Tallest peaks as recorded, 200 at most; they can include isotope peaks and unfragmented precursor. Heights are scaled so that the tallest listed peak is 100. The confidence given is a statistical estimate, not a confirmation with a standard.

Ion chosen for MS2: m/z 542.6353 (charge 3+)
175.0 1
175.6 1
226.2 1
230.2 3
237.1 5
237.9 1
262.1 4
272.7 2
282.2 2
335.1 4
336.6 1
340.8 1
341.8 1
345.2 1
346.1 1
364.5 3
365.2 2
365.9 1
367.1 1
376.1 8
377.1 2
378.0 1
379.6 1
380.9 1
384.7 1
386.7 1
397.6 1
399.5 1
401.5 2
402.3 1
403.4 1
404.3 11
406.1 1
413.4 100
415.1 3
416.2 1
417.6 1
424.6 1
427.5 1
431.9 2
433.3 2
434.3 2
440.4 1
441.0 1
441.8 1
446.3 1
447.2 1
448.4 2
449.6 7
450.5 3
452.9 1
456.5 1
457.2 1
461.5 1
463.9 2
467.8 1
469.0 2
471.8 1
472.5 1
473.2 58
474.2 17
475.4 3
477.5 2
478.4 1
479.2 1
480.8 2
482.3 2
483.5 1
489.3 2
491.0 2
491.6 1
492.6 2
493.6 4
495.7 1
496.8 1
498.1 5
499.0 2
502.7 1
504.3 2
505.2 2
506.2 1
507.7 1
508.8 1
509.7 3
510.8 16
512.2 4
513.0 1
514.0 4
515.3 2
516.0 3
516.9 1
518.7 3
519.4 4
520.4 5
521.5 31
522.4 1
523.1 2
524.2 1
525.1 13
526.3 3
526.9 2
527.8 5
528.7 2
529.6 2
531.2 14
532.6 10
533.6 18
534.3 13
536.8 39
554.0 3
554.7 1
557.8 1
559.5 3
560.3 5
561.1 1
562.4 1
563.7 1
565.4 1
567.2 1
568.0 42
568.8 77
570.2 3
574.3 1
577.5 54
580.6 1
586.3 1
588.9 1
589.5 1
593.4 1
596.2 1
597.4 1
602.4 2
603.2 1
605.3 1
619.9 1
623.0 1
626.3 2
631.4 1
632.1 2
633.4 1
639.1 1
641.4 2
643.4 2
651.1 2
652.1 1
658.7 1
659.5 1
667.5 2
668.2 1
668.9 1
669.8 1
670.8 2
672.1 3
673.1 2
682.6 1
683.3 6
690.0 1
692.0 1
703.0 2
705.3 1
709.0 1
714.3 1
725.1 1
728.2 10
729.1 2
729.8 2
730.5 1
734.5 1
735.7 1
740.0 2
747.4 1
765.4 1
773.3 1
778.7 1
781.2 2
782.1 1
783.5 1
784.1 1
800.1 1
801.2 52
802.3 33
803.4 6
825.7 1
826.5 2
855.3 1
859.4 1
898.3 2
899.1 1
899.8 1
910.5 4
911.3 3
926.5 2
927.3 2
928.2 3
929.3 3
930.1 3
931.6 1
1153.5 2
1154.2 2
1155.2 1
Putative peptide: [+229.1629]-QAENEPPSAPK[+229.1629] (very strong)
Modifications: a TMT 6/10/11-plex tag on the N-terminus and a TMT 6/10/11-plex tag on K11; Chemical formula: C65[13C]8H118N16[15N]2O23; Precursor mass error: +0.9 ppm; Explained intensity: 47%; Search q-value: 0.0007; Precursor neutral mass: 1624.884 Da; Residues whose order the peaks leave open: Q1-E5, P7-A9
What each peak is:
413.4: y6²⁺
473.2: y2
577.5: b9²⁺
801.2: b5
568.0: b9-H2O²⁺
536.8: prec-H2O³⁺
802.3: b5 13C
474.2: y2 13C
404.3: y6-H2O²⁺
728.2: y5
532.6: b8-H2O²⁺
376.1: y1
729.1: y5 13C
377.1: y1 13C

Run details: Species in the dataset: Homo sapiens and Mus musculus. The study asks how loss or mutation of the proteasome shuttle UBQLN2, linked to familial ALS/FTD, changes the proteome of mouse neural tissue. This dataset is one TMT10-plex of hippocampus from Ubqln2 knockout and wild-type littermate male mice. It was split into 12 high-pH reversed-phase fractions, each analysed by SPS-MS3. Conditions of this sample: material: hippocampus; tmt channels: Ubqln2 knockout and wild type littermates mixed; method: TMT10-plex SPS-MS3, Orbitrap Fusion; fraction: 7. Digestion of the proteins employed trypsin. For these spectra the fragmentation method was CID. Low-resolution MS/MS; allow 0.5 m/z on fragment masses.